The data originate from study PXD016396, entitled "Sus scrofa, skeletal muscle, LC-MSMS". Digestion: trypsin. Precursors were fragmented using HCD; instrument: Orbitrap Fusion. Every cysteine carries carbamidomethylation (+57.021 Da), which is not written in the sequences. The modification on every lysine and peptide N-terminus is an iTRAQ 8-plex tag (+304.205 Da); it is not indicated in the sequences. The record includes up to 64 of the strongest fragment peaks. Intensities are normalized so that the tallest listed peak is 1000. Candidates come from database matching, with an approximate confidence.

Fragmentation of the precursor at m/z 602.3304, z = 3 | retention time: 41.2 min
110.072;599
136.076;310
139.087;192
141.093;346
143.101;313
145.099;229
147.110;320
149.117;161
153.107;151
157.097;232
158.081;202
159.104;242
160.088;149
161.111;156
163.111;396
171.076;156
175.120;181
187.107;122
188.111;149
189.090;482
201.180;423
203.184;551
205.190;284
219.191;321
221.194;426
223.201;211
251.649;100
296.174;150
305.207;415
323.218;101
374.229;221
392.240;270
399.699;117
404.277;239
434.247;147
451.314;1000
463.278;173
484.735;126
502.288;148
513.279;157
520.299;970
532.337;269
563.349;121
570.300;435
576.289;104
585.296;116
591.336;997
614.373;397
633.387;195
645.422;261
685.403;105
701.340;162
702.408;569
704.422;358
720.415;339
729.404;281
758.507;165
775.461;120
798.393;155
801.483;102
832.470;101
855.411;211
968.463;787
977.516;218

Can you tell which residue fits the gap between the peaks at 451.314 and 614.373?
The distance between the peaks is 163.059, which fits the residue mass of tyrosine (Y), 163.063.

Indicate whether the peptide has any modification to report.
No modification to report.

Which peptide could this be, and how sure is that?
SQAIASDVDYK (prob. 99%)

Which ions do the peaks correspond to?
* 136.076 = Imm-Y
* 392.240 = b1+
* 451.314 = y1+
* 502.288 = b2-H2O+
* 520.299 = b2+
* 563.349 = a3+
* 591.336 = b3+
* 614.373 = y2+
* 704.422 = b4+
* 729.404 = y3+
* 775.461 = b5+
* 977.516 = b7+

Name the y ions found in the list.
y1, y2 and y3.

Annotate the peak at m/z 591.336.
Assignment for m/z 591.336: b3+, i.e. the first 3 residues (SQA), charge 1+.

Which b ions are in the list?
b1, b2, b3, b4, b5 and b7.

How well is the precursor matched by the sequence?
The calculated m/z comes out at 602.3349, for an error of -7.4 ppm.